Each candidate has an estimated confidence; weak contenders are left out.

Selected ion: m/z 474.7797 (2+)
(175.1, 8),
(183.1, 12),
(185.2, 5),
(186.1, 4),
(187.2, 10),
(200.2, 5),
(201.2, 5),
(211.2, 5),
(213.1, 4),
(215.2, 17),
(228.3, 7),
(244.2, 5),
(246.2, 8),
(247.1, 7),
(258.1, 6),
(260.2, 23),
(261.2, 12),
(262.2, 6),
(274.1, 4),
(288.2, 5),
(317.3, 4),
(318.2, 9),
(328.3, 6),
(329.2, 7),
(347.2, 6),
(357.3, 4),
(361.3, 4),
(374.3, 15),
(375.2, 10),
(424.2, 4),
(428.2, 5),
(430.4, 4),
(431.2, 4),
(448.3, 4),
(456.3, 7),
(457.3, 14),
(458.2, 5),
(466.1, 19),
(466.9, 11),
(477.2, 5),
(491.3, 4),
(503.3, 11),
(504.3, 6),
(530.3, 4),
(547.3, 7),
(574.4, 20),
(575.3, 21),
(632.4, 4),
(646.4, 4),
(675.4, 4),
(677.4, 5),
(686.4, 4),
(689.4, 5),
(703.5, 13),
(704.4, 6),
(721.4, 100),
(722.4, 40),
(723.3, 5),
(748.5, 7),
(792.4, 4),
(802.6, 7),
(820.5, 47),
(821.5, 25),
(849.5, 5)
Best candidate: KVFAEGAVK
Estimated confidence: 99%
Mods: none
Monoisotopic mass: 947.5440 Da
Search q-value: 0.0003
Ion assignments:
(175.1, 8) "unknown",
(183.1, 12) "unknown",
(185.2, 5) "unknown",
(186.1, 4) "unknown",
(187.2, 10) "unknown",
(200.2, 5) "a2",
(201.2, 5) "unknown",
(211.2, 5) "b2-NH3",
(213.1, 4) "unknown",
(215.2, 17) "unknown",
(228.3, 7) "unknown",
(244.2, 5) "unknown",
(246.2, 8) "y2",
(247.1, 7) "unknown",
(258.1, 6) "unknown",
(260.2, 23) "unknown",
(261.2, 12) "unknown",
(262.2, 6) "unknown",
(274.1, 4) "unknown",
(288.2, 5) "unknown",
(317.3, 4) "y3",
(318.2, 9) "unknown",
(328.3, 6) "unknown",
(329.2, 7) "unknown",
(347.2, 6) "unknown",
(357.3, 4) "unknown",
(361.3, 4) "y7^2",
(374.3, 15) "y4",
(375.2, 10) "unknown",
(424.2, 4) "unknown",
(428.2, 5) "unknown",
(430.4, 4) "unknown",
(431.2, 4) "unknown",
(448.3, 4) "unknown",
(456.3, 7) "unknown",
(457.3, 14) "unknown",
(458.2, 5) "unknown",
(466.1, 19) "prec-H2O^2",
(466.9, 11) "unknown",
(477.2, 5) "unknown",
(491.3, 4) "unknown",
(503.3, 11) "y5",
(504.3, 6) "unknown",
(530.3, 4) "unknown",
(547.3, 7) "a5",
(574.4, 20) "y6",
(575.3, 21) "b5",
(632.4, 4) "b6",
(646.4, 4) "unknown",
(675.4, 4) "unknown",
(677.4, 5) "unknown",
(686.4, 4) "b7-NH3",
(689.4, 5) "unknown",
(703.5, 13) "b7",
(704.4, 6) "unknown",
(721.4, 100) "y7",
(722.4, 40) "y7 isotope",
(723.3, 5) "unknown",
(748.5, 7) "unknown",
(792.4, 4) "unknown",
(802.6, 7) "unknown",
(820.5, 47) "y8",
(821.5, 25) "y8 isotope",
(849.5, 5) "unknown"

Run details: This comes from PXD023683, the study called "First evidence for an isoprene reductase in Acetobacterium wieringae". The sample was digested using trypsin. Run on Orbitrap Fusion Lumos, fragmented with HCD. Fragments were measured at unit resolution, so match them within 0.5 m/z.